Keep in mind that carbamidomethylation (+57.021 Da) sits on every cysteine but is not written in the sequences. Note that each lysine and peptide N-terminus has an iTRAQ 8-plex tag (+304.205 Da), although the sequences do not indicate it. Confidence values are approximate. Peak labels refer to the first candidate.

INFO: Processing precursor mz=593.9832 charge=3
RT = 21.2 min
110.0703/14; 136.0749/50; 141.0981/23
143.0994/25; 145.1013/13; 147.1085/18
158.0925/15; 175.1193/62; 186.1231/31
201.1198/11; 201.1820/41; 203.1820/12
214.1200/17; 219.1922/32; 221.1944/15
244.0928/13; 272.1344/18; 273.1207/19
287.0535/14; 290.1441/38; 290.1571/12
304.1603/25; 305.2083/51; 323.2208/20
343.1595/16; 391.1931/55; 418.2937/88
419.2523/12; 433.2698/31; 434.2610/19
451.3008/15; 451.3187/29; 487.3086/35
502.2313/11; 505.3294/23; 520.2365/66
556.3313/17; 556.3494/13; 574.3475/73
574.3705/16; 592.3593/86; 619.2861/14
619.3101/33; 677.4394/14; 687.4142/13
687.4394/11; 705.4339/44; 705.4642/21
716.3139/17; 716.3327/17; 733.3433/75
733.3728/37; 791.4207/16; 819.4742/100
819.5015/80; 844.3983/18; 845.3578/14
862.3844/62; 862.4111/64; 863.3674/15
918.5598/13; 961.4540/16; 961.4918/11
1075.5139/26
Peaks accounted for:
- y1, 175.12
- y2, 290.14
- y3, 391.19
- y4, 520.24
- y5, 619.31
- y6, 733.34
- y7, 862.38
- y8, 961.45
- y9, 1075.51
- b1, 418.29
- b2, 505.33
- b3, 592.36
- b4, 705.43
- b5, 819.47
- b6, 918.56
- y1-NH3, 158.09
- y2-H2O, 272.13
- y2-NH3, 273.12
- y4-H2O, 502.23
- y6-NH3, 716.31
- y7-NH3, 845.36
- b2-H2O, 487.31
- b3-H2O, 574.35
- b4-H2O, 687.44
- internal-NV-CO, 186.12
- internal-NV, 214.12
- internal-EN, 244.09
- internal-NVE, 343.16
Candidate sequences: {"LSSINVENVETN[Deamidated]R": "firm"}
PTMs: deamidation on N12 | Elemental formula: C67[13C]7H126N21[15N]O28 | Calculated monoisotopic mass: 1778.9317 Da | Mass error: -2.2 ppm | Intensity explained: 56% | Bond coverage: 12 of 12 | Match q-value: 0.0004 | From protein: Fructose-bisphosphate aldolase (Ahy_A07g032979, T2B9M0) | Position in protein: 40-52 | Species: Arachis hypogaea | Precursor neutral mass: 1778.928 Da

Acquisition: The sample was taken from Arachis hypogaea. Conditions of this sample: run type: fraction series; material: shell; extract: high-pH reversed-phase peptide fraction; itraq channels: mixed treatment conditions. Digestion enzyme: trypsin. Mass spectrometer: TripleTOF 5600.